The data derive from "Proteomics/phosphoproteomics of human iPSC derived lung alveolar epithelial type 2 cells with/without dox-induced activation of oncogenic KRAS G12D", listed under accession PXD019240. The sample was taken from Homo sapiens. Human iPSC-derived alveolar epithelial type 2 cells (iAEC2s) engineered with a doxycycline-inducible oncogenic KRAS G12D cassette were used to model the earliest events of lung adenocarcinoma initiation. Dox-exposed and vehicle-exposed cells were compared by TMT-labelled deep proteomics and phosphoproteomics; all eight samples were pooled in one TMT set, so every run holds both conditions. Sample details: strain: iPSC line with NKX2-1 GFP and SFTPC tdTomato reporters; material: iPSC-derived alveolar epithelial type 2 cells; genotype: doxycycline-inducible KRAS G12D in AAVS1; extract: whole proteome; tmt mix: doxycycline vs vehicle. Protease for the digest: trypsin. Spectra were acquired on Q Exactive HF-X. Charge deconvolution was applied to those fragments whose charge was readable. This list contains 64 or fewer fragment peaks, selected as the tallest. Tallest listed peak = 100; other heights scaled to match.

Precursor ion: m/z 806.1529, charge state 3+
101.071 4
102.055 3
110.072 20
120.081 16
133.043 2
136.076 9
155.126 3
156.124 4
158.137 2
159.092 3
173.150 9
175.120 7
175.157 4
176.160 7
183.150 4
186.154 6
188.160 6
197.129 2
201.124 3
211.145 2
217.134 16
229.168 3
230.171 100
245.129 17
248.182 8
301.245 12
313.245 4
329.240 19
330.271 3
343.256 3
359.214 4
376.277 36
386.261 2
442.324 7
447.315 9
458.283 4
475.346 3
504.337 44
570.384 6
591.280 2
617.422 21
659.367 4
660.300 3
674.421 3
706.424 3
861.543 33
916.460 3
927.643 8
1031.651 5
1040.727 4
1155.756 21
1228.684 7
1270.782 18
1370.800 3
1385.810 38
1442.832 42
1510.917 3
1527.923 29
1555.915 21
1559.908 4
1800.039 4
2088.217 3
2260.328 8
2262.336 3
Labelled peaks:
y1 +K[+229.1629]	376.277
y2 +A	447.315
y3 +G	504.337
y4 +I	617.422
y6 +PF	861.543
y8 +GL	1031.651
y15	2088.217
b1 +[+229.1629]-V	329.240
b2 +L	442.324
b3 +Q	570.384
b4 +K[+229.1629]	927.643
b5 +L	1040.727
b6 +D	1155.756
b7 +D	1270.782
b8 +D	1385.810
b9 +G	1442.832
b10 +L	1555.915
b12 +PF	1800.039
a1	301.245
a10	1527.923
internal-LP-CO	183.150
internal-LP	211.145
internal-PF-CO	217.134
internal-PF	245.129
imm Q	101.071
imm F	120.081
intact tag	230.171
Interpretation: [+229.1629]-VLQK[+229.1629]LDDDGLPFIGAK[+229.1629] (prob. 99%)
Mods: a TMT 6/10/11-plex tag on the N-terminus, a TMT 6/10/11-plex tag on K4 and a TMT 6/10/11-plex tag on K16
Chemical formula: C103[13C]12H189N22[15N]3O30
Monoisotopic mass: 2415.4346 Da
Precursor mass error: +0.9 ppm
Explained intensity: 76%
From protein: DNA-directed RNA polymerase I subunit RPA2 (POLR1B, Q9H9Y6)
Protein's organism: Homo sapiens
Neutral mass: 2415.437 Da